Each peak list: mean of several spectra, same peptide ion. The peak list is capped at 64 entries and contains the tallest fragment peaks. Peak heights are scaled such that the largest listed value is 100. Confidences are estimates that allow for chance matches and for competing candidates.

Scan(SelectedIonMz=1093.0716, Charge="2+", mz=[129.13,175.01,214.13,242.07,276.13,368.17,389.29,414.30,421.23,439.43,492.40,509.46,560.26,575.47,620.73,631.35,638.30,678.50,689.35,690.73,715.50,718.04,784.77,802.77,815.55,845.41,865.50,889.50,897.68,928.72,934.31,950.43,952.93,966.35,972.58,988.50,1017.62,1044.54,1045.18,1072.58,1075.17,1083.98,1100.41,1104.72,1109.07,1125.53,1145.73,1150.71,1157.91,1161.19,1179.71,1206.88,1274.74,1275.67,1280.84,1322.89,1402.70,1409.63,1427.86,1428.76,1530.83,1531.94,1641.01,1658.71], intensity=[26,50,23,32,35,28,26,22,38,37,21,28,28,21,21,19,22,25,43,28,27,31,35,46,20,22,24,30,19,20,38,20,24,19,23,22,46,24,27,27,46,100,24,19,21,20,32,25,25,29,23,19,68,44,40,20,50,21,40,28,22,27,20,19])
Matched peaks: 175.01 -> y1 +R, 276.13 -> y2 +T, 389.29 -> y3 +L, 575.47 -> y4 +W, 689.35 -> y5 +N, 889.50 -> y7 +SL, 1017.62 -> y8 +Q, 1145.73 -> y9 +Q, 1274.74 -> y10 +E, 1402.70 -> y11 +Q, 1530.83 -> y12 +Q, 1658.71 -> y13 +Q, 865.50 -> y14 2+ +A, 972.58 -> y16 2+ +IT, 242.07 -> b2 +QL, 509.46 -> b5-H2O, 638.30 -> b6-NH3, 1150.71 -> b10-H2O, 214.13 -> a2, 1083.98 -> p-H2O 2+, 1275.67 -> y10 isotope
Peptide candidates:
* QLITAQQQEQQSLNWLTR - 0.99
Mods: none; Theoretical neutral mass: 2184.1287 Da; From protein: Nuclease SbcCD subunit C (sbcC, P13458); Taxon: Escherichia coli; Order taken from the database: Q1-L2, I3-T4, S12-L13

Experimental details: The sample derives from Escherichia coli. The spectra were recorded with HCD fragmentation. Low-resolution MS/MS; allow 0.5 m/z on fragment masses.